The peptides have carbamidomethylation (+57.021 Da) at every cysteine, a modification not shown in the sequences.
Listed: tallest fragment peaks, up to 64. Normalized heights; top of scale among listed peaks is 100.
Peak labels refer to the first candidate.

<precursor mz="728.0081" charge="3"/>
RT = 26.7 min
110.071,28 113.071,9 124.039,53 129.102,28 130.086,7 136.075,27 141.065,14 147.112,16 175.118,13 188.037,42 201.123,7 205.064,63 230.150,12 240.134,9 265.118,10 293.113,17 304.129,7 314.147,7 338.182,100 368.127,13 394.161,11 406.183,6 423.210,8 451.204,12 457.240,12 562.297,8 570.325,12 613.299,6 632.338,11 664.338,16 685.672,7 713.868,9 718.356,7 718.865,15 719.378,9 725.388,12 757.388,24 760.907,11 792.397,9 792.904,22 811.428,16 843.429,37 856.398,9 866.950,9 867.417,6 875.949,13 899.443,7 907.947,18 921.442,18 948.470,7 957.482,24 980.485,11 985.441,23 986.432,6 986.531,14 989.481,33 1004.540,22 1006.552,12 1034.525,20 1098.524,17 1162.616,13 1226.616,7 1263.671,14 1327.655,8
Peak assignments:
175.118	y1 +R
338.182	y2 +Y
856.398	y6
985.441	y7 +E
1098.524	y8 +I
1226.616	y9 +K
1327.655	y10 +T
664.338	y10 2+
713.868	y11 2+ +V
757.388	y12 2+ +S
792.904	y13 2+ +A
843.429	y14 2+ +T
907.947	y15 2+ +E
989.481	y16 2+ +Y
205.064	b2 +GM(+15.99)
368.127	b3 +Y
792.397	y6-CH4SO
921.442	y7-CH4SO
1034.525	y8-CH4SO
1162.616	y9-CH4SO
1263.671	y10-CH4SO
632.338	y10-CH4SO 2+
725.388	y12-CH4SO 2+
760.907	y13-CH4SO 2+
811.428	y14-CH4SO 2+
875.949	y15-CH4SO 2+
899.443	y15-NH3 2+
957.482	y16-CH4SO 2+
980.485	y16-H2O 2+
141.065	b2-CH4SO
304.129	b3-CH4SO
201.123	int VT
230.150	int TK
265.118	int YE-CO
293.113	int YE
394.161	int YET
136.075	Imm-Y
First choice: GM(+15.99)YETASVTKIEQM(+15.99)KDYR
Probability: 99%
Modified residues: oxidation on M2 and oxidation on M14; Chemical formula: C92H148N24O33S2; Theoretical neutral mass: 2181.0082 Da; Intensity explained: 65%; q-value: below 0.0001

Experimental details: Organism(s): Prevotella intermedia ATCC 25611 = DSM 20706. Conditions of this sample: strain: ATCC 25611; medium: brain-heart infusion and tryptic soy broth with hemin, vitamin K and cysteine; time: 24 h growth. The digesting enzyme was trypsin. The instrument used was Orbitrap Fusion Lumos.